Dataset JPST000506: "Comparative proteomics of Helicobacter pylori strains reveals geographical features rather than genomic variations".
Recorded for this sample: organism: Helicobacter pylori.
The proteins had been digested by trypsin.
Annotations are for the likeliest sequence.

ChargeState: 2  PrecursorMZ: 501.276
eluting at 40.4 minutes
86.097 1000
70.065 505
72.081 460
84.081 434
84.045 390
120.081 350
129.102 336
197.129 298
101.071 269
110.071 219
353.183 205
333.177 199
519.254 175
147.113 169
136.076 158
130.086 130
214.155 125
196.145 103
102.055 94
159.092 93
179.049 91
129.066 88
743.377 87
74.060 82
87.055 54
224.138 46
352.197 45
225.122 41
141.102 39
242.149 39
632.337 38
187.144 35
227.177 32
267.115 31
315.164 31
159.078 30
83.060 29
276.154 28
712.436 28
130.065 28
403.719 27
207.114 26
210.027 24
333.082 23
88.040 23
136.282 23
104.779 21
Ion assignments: 86.097 (immonium L/I); 84.081 (immonium K-NH3); 84.045 (immonium E-H2O); 129.102 (y1-H2O); 101.071 (a1); 353.183 (b3-NH3); 333.177 (y3); 519.254 (y4); 147.113 (y1); 130.086 (y1-NH3); 214.155 (a2); 102.055 (immonium E); 159.092 (immonium W); 743.377 (y6-NH3); 224.138 (b2-H2O); 352.197 (b3-H2O); 225.122 (b2-NH3); 242.149 (b2); 632.337 (y5); 315.164 (y3-H2O); 276.154 (y2)
Best hit: QLQLWGEK
How sure: 99%
Molecular formula: C46H72N12O13 | Theoretical neutral mass: 1000.5342 Da | Matched intensity: 58% | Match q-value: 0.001 | Protein match: Signal recognition particle receptor FtsY (ftsY, O25458) | Position in protein: 132-139 | Taxon: Helicobacter pylori | Residues whose order the peaks leave open: Q1-L2